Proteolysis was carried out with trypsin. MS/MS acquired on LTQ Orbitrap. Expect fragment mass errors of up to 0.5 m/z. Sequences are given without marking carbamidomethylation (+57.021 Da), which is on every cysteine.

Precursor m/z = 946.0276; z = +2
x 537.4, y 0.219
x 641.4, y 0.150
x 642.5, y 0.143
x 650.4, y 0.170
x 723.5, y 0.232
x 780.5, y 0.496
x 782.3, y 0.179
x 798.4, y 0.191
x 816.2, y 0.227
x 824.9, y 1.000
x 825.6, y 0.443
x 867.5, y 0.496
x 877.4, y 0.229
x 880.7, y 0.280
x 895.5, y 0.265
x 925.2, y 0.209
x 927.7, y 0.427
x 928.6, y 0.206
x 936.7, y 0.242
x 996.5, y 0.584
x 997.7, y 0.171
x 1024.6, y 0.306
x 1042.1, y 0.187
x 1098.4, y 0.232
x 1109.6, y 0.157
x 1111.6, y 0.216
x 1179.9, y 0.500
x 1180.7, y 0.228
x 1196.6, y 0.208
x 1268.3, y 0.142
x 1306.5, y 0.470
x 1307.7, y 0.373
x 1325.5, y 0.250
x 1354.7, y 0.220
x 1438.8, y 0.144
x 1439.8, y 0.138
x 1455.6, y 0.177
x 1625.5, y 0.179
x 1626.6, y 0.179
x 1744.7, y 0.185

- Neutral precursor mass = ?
  Taking the proton mass 1.00728 off the m/z and then multiplying by 2 gives 1890.041 Da.

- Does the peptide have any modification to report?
  Yes, it is modified: a heavy SILAC label on K17.

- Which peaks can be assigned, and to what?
  537.4 = y5 | 723.5 = y6 | 780.5 = y7 | 782.3 = b7 | 816.2 = y15-H2O++ | 824.9 = y15++ | 867.5 = y8 | 880.7 = y16-H2O++ | 895.5 = b8 | 996.5 = y9 | 997.7 = y9 13C | 1024.6 = b9 | 1109.6 = y10 | 1111.6 = b10 | 1196.6 = y11 | 1354.7 = b12 | 1438.8 = y13 | 1439.8 = y13 13C | 1455.6 = b13

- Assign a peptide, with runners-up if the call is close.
  IEPIIESIESGWTGILK[+6.0201]
Confidence: 99%

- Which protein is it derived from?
  Glucan endo-1,3-beta-D-glucosidase 1 (DSE4, P53753), residues 1054 to 1070.